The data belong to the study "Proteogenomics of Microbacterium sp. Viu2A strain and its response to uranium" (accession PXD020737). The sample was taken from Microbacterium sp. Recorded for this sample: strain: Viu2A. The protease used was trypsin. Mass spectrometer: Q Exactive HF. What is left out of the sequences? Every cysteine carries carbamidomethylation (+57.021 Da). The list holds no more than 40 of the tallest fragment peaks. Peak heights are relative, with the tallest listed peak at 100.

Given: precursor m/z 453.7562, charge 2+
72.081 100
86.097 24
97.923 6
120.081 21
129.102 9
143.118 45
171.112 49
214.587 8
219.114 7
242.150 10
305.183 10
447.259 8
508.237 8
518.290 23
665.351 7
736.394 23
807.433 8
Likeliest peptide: VAAFAAASAK [99%]
Modifications: none
Error: +0.9 ppm
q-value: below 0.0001
Measured neutral mass: 905.498 Da
Stretches of unproven order: S8-K10
Annotation: V immonium 72.081, F immonium 120.081, y1-H2O 129.102, a2 143.118, b2 171.112, int AF 219.114, b3 242.150, y3 305.183, y5 447.259, y6 518.290, y7 665.351, y8 736.394, y9 807.433